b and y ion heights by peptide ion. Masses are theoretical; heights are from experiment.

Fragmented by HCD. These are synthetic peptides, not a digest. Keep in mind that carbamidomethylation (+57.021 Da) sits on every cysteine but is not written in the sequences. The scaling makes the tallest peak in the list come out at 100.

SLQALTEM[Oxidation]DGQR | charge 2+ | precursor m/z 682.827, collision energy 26
175.1190	5	y1
201.1234	20	b2
303.1775	2	y2
329.1819	37	b3
360.1990	14	y3
376.1556	1	y6^2+
400.2191	48	b4
426.6794	5	y7^2+
475.2259	9	y4
483.2215	3	y8^2+
513.3031	16	b5
518.7401	1	y9^2+
582.7693	29	y10^2+
614.3508	6	b6
622.2614	18	y5
639.3113	2	y11^2+
743.3934	1	b7
751.3040	33	y6
852.3516	100	y7
890.4288	1	b8
965.4357	51	y8
1005.4557	1	b9
1036.4728	58	y9
1062.4772	1	b10
1164.5314	11	y10

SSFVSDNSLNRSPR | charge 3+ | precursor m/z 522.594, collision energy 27
175.0713	7	b2
175.1190	1	y1
272.1717	1	y2
322.1397	7	b3
371.7196	1	y6^2+
415.2356	1	y7^2+
421.2082	2	b4
472.2570	9	y8^2+
508.2402	1	b5
529.7705	9	y9^2+
573.2865	100	y10^2+
622.8207	67	y11^2+
696.3549	54	y12^2+
739.8710	5	y13^2+

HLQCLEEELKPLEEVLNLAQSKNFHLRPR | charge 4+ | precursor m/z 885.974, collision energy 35
175.1190	43	y1
251.1503	50	b2
272.1717	16	y2
379.2088	11	b3
413.2458	23	y6^2+
470.2672	14	y7^2+
539.2395	12	b4
652.3235	14	b5
678.4158	6	y5
754.4219	10	y19^3+
781.3661	21	b6
790.9421	10	y13^2+
796.4140	10	b20^3+
825.4842	22	y6
847.4841	15	y14^2+
910.4088	21	b7
961.5396	16	y16^2+
1026.0609	12	y17^2+
1039.4513	37	b8
1082.6029	13	y18^2+
1131.1293	100	y19^2+
1152.5354	36	b9
1280.6304	11	b10

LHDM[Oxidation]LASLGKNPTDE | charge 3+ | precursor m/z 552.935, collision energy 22
148.0604	50	y1
251.1503	7	b2
257.1099	2	b4^2+
263.0874	82	y2
313.6520	17	b5^2+
349.1705	53	b6^2+
364.1351	2	y3
366.1772	2	b3
380.6772	5	y7^2+
392.6866	39	b7^2+
437.2193	32	y8^2+
449.2286	12	b8^2+
461.1878	18	y4
477.7393	4	b9^2+
480.7353	18	y9^2+
513.2126	11	b4
516.2538	2	y10^2+
541.7868	4	b10^2+
575.2308	6	y5
598.8082	15	b11^2+
626.2966	36	b5
647.3347	3	b12^2+
697.3338	28	b6
697.8585	42	b13^2+
703.3257	8	y6
755.3719	40	b14^2+
760.3472	100	y7
784.3658	34	b7
873.4312	13	y8
897.4499	4	b8
954.4713	2	b9
960.4633	33	y9
1031.5004	1	y10
1082.5663	1	b10
1144.5845	1	y11
1196.6093	1	b11

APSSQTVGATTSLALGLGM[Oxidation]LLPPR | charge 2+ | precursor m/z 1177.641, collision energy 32
169.0972	12	b2
175.1190	10	y1
343.1612	7	b4
369.2245	100	y3
471.2198	12	b5
482.3085	8	y4
572.2675	12	b6
671.3359	14	b7
728.3574	9	b8
799.4495	19	y7
969.5550	23	y9
1082.6390	14	y10
1153.6761	14	y11
1266.7603	8	y12
1454.8400	23	y14
1555.8876	35	y15
1626.9247	12	y16
1683.9462	54	y17
1884.0623	11	y19

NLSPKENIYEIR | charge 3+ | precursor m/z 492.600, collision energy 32
175.1190	20	y1
209.1264	1	y3^2+
228.1343	36	b2
288.2030	64	y2
290.6581	4	y4^2+
315.1663	5	b3
347.2001	1	y5^2+
392.2034	2	b7^2+
412.2191	1	b4
417.2456	42	y3
532.7904	39	y8^2+
580.3090	100	y4
581.3168	98	y9^2+
624.8328	65	y10^2+
651.3405	3	b11^2+
669.3566	9	b6
681.3748	2	y11^2+
693.3930	16	y5
783.3995	10	b7
807.4359	35	y6
896.4836	2	b8
936.4785	56	y7
1064.5735	20	y8
1161.6262	2	y9